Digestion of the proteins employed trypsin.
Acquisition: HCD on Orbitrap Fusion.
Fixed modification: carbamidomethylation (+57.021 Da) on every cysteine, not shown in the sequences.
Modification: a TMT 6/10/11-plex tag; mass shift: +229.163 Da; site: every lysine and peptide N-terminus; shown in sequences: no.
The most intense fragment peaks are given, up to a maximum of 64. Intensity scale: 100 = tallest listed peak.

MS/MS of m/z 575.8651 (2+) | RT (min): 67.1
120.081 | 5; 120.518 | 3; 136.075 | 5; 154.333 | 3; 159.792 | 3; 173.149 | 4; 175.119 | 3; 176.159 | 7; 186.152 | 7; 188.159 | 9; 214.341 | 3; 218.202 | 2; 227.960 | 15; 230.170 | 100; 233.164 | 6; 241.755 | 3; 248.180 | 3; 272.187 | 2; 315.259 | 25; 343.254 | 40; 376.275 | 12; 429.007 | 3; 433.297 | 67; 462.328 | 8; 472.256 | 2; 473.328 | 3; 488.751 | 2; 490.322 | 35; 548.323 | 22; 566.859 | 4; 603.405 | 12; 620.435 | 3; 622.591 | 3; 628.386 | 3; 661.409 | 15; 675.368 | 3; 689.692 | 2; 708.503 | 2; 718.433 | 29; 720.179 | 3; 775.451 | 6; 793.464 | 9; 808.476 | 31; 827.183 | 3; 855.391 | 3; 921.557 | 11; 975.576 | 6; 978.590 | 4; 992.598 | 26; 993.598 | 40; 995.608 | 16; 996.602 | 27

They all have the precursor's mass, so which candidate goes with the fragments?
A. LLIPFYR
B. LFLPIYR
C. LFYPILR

Select B (LFLPIYR). Matched ions (b and y): 3 for A, 7 for B and 5 for C.

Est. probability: 85%
Fragment annotation:
- 175.119: y1
- 548.323: y4
- 661.409: y5
- 808.476: y6
- 343.254: b1
- 490.322: b2
- 603.405: b3
- 315.259: a1
- 462.328: a2
- 566.859: precursor-H2O²⁺
- 120.081: imm F
- 136.075: imm Y
- 230.170: intact tag